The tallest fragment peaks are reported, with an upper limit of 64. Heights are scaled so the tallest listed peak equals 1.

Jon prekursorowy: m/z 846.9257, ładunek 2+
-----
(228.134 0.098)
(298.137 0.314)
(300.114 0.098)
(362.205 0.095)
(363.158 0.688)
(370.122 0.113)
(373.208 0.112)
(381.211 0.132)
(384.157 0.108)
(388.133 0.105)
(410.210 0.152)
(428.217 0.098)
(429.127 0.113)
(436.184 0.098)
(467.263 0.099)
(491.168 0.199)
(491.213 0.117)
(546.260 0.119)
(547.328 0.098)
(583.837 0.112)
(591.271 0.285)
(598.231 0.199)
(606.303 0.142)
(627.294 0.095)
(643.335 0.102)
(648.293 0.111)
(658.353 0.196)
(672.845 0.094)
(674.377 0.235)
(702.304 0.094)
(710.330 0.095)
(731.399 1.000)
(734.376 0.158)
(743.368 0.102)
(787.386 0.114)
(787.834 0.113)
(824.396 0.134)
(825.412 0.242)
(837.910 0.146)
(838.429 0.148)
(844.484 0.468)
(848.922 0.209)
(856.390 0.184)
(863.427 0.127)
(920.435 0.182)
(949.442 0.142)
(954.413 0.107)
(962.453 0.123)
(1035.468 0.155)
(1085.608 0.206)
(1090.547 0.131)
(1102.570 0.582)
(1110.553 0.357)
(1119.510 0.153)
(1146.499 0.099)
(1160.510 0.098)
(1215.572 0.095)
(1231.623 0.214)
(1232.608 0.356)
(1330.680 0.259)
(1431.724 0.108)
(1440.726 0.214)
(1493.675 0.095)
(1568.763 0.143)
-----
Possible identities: {"AYQVEEEIGQAIQSK": "99%"}
Molecular formula: C73H117N19O27; Theoretical neutral mass: 1691.8366 Da; Precursor mass error: +0.1 ppm; Matched intensity: 34%; Measured neutral mass: 1691.837 Da
Ions assigned:
-----
(228.134 0.098) "?"
(298.137 0.314) "?"
(300.114 0.098) "?"
(362.205 0.095) "y3"
(363.158 0.688) "?"
(370.122 0.113) "internal EEE-H2O"
(373.208 0.112) "?"
(381.211 0.132) "?"
(384.157 0.108) "?"
(388.133 0.105) "internal EEE"
(410.210 0.152) "?"
(428.217 0.098) "?"
(429.127 0.113) "?"
(436.184 0.098) "?"
(467.263 0.099) "?"
(491.168 0.199) "?"
(491.213 0.117) "?"
(546.260 0.119) "?"
(547.328 0.098) "?"
(583.837 0.112) "?"
(591.271 0.285) "b5"
(598.231 0.199) "?"
(606.303 0.142) "?"
(627.294 0.095) "?"
(643.335 0.102) "?"
(648.293 0.111) "?"
(658.353 0.196) "?"
(672.845 0.094) "?"
(674.377 0.235) "y6"
(702.304 0.094) "b6-H2O"
(710.330 0.095) "?"
(731.399 1.000) "y7"
(734.376 0.158) "?"
(743.368 0.102) "?"
(787.386 0.114) "?"
(787.834 0.113) "?"
(824.396 0.134) "?"
(825.412 0.242) "?"
(837.910 0.146) "p-H2O 2+"
(838.429 0.148) "?"
(844.484 0.468) "y8"
(848.922 0.209) "?"
(856.390 0.184) "?"
(863.427 0.127) "?"
(920.435 0.182) "?"
(949.442 0.142) "?"
(954.413 0.107) "?"
(962.453 0.123) "b8"
(1035.468 0.155) "?"
(1085.608 0.206) "?"
(1090.547 0.131) "?"
(1102.570 0.582) "y10"
(1110.553 0.357) "?"
(1119.510 0.153) "?"
(1146.499 0.099) "?"
(1160.510 0.098) "?"
(1215.572 0.095) "?"
(1231.623 0.214) "y11"
(1232.608 0.356) "?"
(1330.680 0.259) "y12"
(1431.724 0.108) "?"
(1440.726 0.214) "y13-H2O"
(1493.675 0.095) "?"
(1568.763 0.143) "?"
-----

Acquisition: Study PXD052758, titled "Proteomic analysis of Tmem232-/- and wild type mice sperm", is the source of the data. Source species: Mus musculus. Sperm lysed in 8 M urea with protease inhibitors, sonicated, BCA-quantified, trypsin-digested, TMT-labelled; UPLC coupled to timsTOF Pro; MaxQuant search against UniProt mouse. Sample conditions: material: sperm from caudal epididymis; time: 8 weeks old; multiplexed genotypes: Tmem232 knockout and wild type. The peptides result from digestion with trypsin. These spectra were measured on timsTOF Pro. Note that fragments of known charge are reported as if singly charged.